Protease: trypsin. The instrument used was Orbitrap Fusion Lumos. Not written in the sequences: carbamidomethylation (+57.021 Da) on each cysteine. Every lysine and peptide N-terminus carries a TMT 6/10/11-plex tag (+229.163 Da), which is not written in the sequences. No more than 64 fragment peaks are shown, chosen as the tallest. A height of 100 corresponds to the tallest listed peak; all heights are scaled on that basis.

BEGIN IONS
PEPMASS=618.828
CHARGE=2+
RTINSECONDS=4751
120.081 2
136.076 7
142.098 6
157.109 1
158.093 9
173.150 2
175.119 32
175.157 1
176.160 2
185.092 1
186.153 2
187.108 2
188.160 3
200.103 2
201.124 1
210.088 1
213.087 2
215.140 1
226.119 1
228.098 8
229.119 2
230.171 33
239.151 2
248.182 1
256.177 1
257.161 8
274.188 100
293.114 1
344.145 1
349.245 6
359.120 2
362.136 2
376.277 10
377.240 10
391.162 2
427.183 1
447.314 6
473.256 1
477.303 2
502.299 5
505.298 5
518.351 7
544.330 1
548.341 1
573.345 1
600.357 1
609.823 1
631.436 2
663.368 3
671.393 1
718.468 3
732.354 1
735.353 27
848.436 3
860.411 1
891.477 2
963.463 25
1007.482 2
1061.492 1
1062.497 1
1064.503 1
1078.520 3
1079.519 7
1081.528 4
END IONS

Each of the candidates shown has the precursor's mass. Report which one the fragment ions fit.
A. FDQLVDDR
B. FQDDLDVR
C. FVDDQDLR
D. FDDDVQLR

FQDDLDVR (B). Matching b and y ions: 3 for A, 10 for B, 3 for C and 3 for D.

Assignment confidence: 0.99
Fragment assignments:
- y2, 274.188
- tag ion, 230.171
- y1, 175.119
- b4, 735.353
- b6, 963.463
- b1, 377.240
- y1-NH3, 158.093
- y2-NH3, 257.161
- a1, 349.245
- y4, 502.299
- b2, 505.298
- b5, 848.436
- int QDD, 359.120
- Imm-F, 120.081
- a2, 477.303
- int DL, 229.119
- int DL-CO, 201.124
- y7, 860.411
- y1-H2O, 157.109
- y2-H2O, 256.177
- y6, 732.354
- parent-H2O 2+, 609.823
- int DDL, 344.145